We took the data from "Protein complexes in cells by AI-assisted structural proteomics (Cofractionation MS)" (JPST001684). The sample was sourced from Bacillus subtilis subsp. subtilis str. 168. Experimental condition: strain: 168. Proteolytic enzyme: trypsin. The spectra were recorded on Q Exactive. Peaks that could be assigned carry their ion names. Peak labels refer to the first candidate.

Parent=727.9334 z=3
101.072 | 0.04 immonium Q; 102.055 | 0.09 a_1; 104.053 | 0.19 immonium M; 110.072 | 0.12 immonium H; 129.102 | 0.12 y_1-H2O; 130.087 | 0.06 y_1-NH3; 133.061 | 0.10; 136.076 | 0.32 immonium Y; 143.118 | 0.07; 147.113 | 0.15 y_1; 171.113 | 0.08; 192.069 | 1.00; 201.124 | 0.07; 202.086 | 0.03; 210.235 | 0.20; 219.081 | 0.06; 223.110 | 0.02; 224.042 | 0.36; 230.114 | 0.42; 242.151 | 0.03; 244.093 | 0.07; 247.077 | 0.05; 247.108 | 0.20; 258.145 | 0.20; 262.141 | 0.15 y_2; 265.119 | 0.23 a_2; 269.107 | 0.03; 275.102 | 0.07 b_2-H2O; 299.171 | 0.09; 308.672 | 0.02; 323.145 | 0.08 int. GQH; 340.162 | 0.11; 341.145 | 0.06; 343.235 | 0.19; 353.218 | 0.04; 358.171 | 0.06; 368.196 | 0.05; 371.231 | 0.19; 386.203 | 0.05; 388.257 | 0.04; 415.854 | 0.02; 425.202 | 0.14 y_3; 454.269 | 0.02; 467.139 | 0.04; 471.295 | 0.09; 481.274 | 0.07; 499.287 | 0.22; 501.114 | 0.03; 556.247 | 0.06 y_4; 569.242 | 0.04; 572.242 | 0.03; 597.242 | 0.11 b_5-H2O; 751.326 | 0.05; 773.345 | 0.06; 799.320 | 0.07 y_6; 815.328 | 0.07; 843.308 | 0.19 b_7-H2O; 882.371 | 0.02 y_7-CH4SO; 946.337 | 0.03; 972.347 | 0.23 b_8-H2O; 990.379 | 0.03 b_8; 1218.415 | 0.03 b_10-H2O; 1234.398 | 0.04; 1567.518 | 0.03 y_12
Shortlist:
#1 EYGQHMDEMDM(ox)NEMYDK, probability 0.55
#2 EYGQHMDEMDMNEM(ox)YDK, probability 0.20
#3 EYGQHMDEM(ox)DMNEMYDK, probability 0.10
Observed mass: 2180.778 Da